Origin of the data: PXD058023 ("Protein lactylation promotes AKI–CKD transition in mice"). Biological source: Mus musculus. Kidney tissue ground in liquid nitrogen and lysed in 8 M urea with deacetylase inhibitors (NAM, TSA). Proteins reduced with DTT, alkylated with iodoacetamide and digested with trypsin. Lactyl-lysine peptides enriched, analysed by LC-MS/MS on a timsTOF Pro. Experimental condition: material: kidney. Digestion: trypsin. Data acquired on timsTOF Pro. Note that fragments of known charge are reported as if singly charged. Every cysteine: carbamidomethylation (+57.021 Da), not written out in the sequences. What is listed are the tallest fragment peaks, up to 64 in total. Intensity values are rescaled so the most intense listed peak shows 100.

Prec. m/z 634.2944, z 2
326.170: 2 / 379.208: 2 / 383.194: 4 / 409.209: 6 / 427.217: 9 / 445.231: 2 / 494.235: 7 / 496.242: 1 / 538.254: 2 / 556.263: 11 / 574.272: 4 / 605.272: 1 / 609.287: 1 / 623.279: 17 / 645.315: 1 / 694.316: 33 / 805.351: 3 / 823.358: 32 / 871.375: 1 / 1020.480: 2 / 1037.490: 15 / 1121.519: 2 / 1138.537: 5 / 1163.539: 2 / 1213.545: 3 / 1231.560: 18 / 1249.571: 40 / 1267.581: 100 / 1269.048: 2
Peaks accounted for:
- 379.21: y3 +GFR
- 494.24: y4 +D
- 623.28: y5 +E
- 694.32: y6 +A
- 823.36: y7 +E
- 1037.49: y8 +K[+86.0368]
- 1138.54: y9 +T
- 445.23: b3 +ETK[+86.0368]
- 574.27: b4 +E
- 645.32: b5 +A
- 605.27: y5-H2O
- 805.35: y7-H2O
- 1121.52: y9-NH3
- 427.22: b3-H2O
- 556.26: b4-H2O
- 871.38: b7-H2O
- 1267.58: precursor
Assignment: ETK[+86.0368]EAEDGFR
Reliability: 90%
Runners-up: none close
Modifications: hydroxyisobutyrylation on K3
Molecular formula: C53H82N14O22
Calculated monoisotopic mass: 1266.5728 Da
Error: +1.1 ppm
Share of listed intensity explained: 75%
Backbone bonds with an ion: 7 of 9
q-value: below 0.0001
Order not fixed by the main ion series: G8-R10